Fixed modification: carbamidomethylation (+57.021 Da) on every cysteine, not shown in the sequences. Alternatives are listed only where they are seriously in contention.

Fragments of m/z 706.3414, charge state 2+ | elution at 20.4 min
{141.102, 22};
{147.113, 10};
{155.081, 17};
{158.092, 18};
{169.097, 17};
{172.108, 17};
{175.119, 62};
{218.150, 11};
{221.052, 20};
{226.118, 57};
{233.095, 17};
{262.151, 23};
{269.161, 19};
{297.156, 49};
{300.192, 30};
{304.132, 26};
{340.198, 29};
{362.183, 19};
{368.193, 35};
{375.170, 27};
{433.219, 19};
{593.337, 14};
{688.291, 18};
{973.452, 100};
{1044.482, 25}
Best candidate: APGAAAPSSGPCAAAR
Match probability: 90%
Not ruled out: -
Modified residues: only the fixed ones; Molecular formula: C57H94N20O20S; Calculated mass: 1410.6674 Da
Annotation: 141.10 -> a2, 155.08 -> internal-PG, 158.09 -> y1-NH3, 169.10 -> b2, 175.12 -> y1, 226.12 -> b3, 269.16 -> a4, 297.16 -> b4, 340.20 -> a5, 368.19 -> b5, 973.45 -> y10, 1044.48 -> y11

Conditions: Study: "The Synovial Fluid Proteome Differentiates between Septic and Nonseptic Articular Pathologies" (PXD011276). The specimen is from Equus caballus. Conditions of this sample: material: synovial fluid; health: healthy; collection: post mortem, abattoir; extract: ProteoMiner low-abundance protein enrichment, on-bead tryptic digest. The proteins had been digested by trypsin. Acquisition instrument: Q Exactive.